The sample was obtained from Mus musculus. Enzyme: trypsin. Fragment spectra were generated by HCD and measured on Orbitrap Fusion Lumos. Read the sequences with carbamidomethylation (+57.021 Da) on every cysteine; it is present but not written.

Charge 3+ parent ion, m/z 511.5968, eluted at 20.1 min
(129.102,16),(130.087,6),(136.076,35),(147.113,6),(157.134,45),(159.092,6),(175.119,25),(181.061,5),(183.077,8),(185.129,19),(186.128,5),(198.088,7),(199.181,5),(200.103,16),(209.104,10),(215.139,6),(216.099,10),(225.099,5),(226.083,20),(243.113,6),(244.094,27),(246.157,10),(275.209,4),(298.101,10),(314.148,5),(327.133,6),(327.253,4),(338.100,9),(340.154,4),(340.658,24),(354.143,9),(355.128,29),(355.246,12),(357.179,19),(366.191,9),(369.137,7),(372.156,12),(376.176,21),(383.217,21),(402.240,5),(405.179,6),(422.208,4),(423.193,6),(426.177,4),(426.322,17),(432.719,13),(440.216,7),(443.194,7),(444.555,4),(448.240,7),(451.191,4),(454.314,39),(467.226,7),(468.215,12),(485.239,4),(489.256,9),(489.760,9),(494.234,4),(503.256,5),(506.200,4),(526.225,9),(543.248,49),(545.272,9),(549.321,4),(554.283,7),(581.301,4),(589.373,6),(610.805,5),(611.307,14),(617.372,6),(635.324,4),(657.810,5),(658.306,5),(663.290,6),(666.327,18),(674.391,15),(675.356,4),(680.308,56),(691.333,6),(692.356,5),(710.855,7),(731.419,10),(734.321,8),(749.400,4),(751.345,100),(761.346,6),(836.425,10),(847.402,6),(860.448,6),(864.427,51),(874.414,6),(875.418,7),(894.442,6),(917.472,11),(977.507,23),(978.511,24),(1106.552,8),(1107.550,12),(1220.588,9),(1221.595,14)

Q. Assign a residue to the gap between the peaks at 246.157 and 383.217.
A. Here the gap is 137.060, a match for histidine (H) with its residue mass of 137.059.

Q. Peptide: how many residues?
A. 13 residues.

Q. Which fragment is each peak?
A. 157.134 -> a2, 175.119 -> y1, 185.129 -> b2, 200.103 -> int. AQ, 209.104 -> int. AH, 216.099 -> int. NE-CO, 226.083 -> int. NE-H2O, 244.094 -> int. NE, 246.157 -> y2, 314.148 -> int. AQN, 340.658 -> y5(2+), 354.143 -> int. QNE-H2O, 357.179 -> int. NEL, 366.191 -> y3-NH3, 369.137 -> int. AHC, 372.156 -> int. QNE, 376.176 -> y6(2+), 383.217 -> y3, 432.719 -> y7(2+), 485.239 -> int. QNEL, 489.256 -> y8(2+), 489.760 -> y8(2+) isotope, 526.225 -> y4-NH3, 543.248 -> y4, 545.272 -> y9-NH3(2+), 610.805 -> y10(2+), 663.290 -> y5-NH3, 666.327 -> y11-NH3(2+), 680.308 -> y5, 734.321 -> y6-NH3, 751.345 -> y6, 847.402 -> y7-NH3, 864.427 -> y7, 977.507 -> y8, 978.511 -> y8 isotope, 1106.552 -> y9, 1220.588 -> y10

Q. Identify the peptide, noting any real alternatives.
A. LAQNELIAHCHAR - 0.99

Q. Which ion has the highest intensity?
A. m/z 751.345 represents y6, namely the last 6 residues (AHCHAR), charge 1+.

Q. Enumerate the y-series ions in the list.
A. y1, y2, y3, y4, y5, y6, y7, y8, y9 and y10.

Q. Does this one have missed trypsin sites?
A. No missed sites.

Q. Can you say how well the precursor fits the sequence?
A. The m/z should be 511.5965 in theory, so the error is +0.5 ppm.